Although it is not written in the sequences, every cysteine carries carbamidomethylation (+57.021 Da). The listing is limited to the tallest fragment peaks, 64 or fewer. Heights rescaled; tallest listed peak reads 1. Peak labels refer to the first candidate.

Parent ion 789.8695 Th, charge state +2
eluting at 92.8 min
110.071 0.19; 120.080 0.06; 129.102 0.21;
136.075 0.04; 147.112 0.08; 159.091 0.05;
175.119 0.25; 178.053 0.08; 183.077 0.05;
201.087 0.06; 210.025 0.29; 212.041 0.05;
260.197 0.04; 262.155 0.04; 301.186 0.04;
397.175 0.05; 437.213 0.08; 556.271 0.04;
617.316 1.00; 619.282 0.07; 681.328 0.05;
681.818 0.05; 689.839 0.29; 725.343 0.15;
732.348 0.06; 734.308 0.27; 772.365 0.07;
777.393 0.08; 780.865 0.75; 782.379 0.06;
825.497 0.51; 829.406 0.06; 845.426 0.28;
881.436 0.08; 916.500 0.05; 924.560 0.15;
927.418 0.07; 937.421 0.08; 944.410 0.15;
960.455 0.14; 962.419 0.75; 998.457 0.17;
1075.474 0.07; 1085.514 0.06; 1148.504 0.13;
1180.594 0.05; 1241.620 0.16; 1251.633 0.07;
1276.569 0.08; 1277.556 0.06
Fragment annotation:
y1 +R: 175.119
y4 +WQQ: 617.316
y5 +D: 732.348
y6 +L: 845.426
y7 +D: 960.455
y8 +D: 1075.474
y10(2+) +FR: 689.839
y11(2+) +A: 725.343
b2 +EA: 201.087
b5 +FRD: 619.282
b6 +D: 734.308
b8 +LD: 962.419
b9 +W: 1148.504
b10 +Q: 1276.569
b2-18: 183.077
b8-18: 944.410
parent-18(2+): 780.865
Imm-F: 120.080
Imm-W: 159.091
Assignment: EAFRDDLDWQQR
Probability: 0.99
Modifications: none | Chemical formula: C68H99N21O23 | Calculated mass: 1577.7223 Da | Intensity explained: 60% | Bond coverage: 10 of 11 | Protein match: NAD-specific glutamate dehydrogenase (gdhB, Q9HZE0) | Protein positions: 1536-1547 | Neutral mass: 1577.724 Da

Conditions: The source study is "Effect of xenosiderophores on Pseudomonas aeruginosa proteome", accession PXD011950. The biological material was derived from Pseudomonas aeruginosa PAO1. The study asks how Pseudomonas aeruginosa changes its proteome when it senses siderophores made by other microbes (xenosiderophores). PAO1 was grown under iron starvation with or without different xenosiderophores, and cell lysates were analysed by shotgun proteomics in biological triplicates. The sample: strain: PAO1; material: cell lysate; medium: iron-starvation medium. Digestion enzyme: trypsin. Tandem mass spectra were obtained on Q Exactive.